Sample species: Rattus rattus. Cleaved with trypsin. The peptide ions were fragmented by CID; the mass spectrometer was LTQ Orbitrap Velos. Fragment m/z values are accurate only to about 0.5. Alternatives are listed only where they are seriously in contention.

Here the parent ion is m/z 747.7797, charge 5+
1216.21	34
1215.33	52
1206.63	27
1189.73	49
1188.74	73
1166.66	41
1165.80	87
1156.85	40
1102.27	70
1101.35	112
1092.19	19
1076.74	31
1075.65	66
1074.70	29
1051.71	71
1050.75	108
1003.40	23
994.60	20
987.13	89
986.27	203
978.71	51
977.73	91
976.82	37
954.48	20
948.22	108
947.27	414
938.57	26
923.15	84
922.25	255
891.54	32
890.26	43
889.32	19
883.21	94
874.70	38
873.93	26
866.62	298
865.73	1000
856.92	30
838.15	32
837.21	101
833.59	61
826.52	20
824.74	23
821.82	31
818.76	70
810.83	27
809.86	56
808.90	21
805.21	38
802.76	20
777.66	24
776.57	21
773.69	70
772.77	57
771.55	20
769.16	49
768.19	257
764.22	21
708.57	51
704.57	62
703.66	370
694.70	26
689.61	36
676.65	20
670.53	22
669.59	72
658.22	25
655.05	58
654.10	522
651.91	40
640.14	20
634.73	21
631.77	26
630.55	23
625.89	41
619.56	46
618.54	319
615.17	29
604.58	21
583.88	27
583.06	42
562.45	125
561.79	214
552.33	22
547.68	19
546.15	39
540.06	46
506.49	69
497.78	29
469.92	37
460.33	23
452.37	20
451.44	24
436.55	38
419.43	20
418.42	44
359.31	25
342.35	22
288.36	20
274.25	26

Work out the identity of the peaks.
460.33 y3+, 561.79 b7++, 618.54 b8++, 654.10 b9++, 703.66 b10++ or b3+, 768.19 b11++, 837.21 y13++, 865.73 y14++, 883.21 b13++, 922.25 y15++, 947.27 b14++, 986.27 y16++, 994.60 b6+, 1050.75 y17++, 1101.35 y18++, 1165.80 y19++

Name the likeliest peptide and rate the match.
(itraq8)-RLEAGYQIAVETEQIGQEM(ox)LENLSHDRER
Probability: 0.99

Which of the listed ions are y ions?
y3, y13, y14, y15, y16, y17, y18 and y19.

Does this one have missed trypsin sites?
2 (after R1 and R27).